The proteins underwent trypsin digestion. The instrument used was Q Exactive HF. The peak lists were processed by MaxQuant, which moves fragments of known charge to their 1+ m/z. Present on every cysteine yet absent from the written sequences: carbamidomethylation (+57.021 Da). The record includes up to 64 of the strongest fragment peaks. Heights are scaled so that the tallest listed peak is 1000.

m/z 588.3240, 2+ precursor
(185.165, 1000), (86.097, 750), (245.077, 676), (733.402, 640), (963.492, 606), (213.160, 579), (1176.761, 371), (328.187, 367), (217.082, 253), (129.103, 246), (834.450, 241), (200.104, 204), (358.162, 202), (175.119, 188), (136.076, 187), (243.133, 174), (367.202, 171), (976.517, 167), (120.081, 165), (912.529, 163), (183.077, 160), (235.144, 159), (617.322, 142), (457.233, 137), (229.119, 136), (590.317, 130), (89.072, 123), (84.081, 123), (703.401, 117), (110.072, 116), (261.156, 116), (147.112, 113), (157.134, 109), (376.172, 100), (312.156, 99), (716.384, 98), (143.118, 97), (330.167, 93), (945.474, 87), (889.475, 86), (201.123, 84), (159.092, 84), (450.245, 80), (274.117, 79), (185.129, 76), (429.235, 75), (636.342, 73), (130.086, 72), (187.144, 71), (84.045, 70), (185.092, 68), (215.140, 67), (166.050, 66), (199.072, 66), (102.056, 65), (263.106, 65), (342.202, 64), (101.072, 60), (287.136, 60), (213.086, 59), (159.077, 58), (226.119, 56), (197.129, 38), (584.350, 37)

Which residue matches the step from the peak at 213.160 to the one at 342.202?
Gap 129.042: glutamate (E), residue mass 129.043.

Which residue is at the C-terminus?
R (arginine).

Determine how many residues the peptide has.
It contains 10 residues.

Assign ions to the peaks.
84.045 is imm. E-H2O; 86.097 is imm. L/I; 101.072 is imm. Q; 102.056 is imm. E; 120.081 is imm. F; 175.119 is y1+; 185.092 is internal PS; 185.165 is a2+; 201.123 is internal VE-CO; 213.160 is b2+; 229.119 is internal VE; 312.156 is internal VET-H2O; 330.167 is internal VET; 342.202 is b3+; 367.202 is y6++; 450.245 is y3+; 636.342 is y5+; 733.402 is y6+; 834.450 is y7+; 945.474 is y8-H2O+; 963.492 is y8+

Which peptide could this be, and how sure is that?
1) LVETPSVFQR 99%

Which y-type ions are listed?
y1, y3, y5, y6, y7 and y8.